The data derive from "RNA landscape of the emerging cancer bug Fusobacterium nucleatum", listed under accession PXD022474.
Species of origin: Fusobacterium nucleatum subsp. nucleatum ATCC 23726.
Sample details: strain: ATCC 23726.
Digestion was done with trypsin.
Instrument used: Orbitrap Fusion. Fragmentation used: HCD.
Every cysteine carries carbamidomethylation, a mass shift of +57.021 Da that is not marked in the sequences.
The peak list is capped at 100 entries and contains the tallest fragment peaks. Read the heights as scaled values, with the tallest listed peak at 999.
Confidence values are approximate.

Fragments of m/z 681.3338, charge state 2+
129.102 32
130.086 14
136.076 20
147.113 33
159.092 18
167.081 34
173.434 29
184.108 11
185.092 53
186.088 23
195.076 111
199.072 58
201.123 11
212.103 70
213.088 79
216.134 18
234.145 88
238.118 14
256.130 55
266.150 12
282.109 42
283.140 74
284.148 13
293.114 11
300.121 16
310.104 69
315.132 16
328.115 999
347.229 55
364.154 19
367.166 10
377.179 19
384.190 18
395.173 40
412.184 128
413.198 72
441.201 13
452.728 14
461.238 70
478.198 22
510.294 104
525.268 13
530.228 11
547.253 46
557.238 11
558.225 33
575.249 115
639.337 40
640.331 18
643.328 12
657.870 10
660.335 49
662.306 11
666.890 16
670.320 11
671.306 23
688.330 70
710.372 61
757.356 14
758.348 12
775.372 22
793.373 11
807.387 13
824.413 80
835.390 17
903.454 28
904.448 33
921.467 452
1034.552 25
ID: (+26.02)-EGDLPNAEYLSK
Est. probability: 85%
PTMs: an acetaldehyde adduct on the N-terminus | Monoisotopic mass: 1360.6511 Da | Mass error: +1.5 ppm | Intensity explained: 79% | Backbone bonds with an ion: 10 of 11 | Protein: DegT/DnrJ/EryC1/StrS aminotransferase family protein (degT, D5RFH1) | Species: Fusobacterium nucleatum | Residues whose order the peaks leave open: E1-G2
What each peak is: 328.115 b3 | 921.467 y8 | 412.184 int. PNAE | 575.249 int. PNAEY | 195.076 b2-H2O | 510.294 y4 | 234.145 y2 | 824.413 y7 | 213.088 b2 | 283.140 int. PNA | 688.330 int. PNAEYL | 461.238 y8^2+ | 212.103 int. PN | 310.104 b3-H2O | 710.372 y6 | 347.229 y3 | 185.092 a2 | 639.337 y5 | 147.113 y1 | 904.448 y8-NH3 | 129.102 y1-H2O | 903.454 y8-H2O | 1034.552 y9 | 186.088 int. NA | 136.076 imm. Y | 216.134 y2-H2O | 300.121 a3 | 315.132 int. NAE | 452.728 y8-NH3^2+ | 130.086 y1-NH3 | 807.387 y7-NH3 | 441.201 b4 | 184.108 int. PN-CO | 201.123 int. LS | 293.114 int. EY